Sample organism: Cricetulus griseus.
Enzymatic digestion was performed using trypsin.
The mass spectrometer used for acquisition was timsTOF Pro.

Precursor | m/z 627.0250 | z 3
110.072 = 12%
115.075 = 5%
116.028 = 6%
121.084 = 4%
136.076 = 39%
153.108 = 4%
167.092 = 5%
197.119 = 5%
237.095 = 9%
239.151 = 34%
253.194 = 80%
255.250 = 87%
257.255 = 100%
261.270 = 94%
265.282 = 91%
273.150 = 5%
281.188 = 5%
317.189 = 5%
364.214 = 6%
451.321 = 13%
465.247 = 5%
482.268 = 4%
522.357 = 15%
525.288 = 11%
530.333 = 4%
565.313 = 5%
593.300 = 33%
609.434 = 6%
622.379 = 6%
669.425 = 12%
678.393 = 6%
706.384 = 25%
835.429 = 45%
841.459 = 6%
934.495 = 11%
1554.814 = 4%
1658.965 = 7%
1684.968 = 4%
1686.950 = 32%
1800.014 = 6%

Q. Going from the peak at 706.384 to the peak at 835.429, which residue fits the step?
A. The distance between the peaks is 129.045, which fits the residue mass of glutamate (E), 129.043.

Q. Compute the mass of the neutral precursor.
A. Using (m/z − 1.00728) × 3, the mass is 1878.053 Da.

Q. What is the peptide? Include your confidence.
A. (+304.21)-C(+57.02)QIEVLYFAK(+304.21) - 99%

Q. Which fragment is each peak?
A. 451.32 is y1 | 522.36 is y2 | 669.43 is y3 | 465.25 is b1 | 593.30 is b2 | 706.38 is b3 | 835.43 is b4 | 934.50 is b5 | 565.31 is a2 | 678.39 is a3 | 136.08 is Y immonium